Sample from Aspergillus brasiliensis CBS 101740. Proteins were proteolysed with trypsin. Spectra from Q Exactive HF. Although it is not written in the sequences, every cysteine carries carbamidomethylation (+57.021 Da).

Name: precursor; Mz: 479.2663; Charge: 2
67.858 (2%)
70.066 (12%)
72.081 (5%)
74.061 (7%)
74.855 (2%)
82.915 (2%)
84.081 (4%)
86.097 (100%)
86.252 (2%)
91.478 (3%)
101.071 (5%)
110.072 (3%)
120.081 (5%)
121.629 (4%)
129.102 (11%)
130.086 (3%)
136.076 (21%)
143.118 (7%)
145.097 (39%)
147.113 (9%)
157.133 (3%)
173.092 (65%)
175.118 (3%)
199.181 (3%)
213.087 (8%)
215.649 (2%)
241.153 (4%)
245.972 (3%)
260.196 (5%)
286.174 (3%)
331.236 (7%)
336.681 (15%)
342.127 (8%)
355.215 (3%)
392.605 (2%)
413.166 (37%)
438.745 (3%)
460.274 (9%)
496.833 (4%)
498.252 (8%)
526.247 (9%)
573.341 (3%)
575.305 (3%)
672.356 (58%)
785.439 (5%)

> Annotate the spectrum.
147.113 y1+ | 260.196 y2+ | 331.236 y3+ | 460.274 y4+ | 575.305 y5+ | 672.356 y6+ | 336.681 y6++ | 785.439 y7+ | 173.092 b2+ | 286.174 b3+ | 498.252 b5+ | 129.102 y1-H2O+ | 130.086 y1-NH3+ | 74.061 a1+ | 145.097 a2+ | 213.087 int PD | 342.127 int PDE | 413.166 int PDEA | 526.247 int PDEAI | 70.066 imm P | 84.081 imm K-NH3 | 86.097 imm L/I

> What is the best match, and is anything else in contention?
1. TAIPDEAIK	99%

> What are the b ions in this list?
b2, b3 and b5.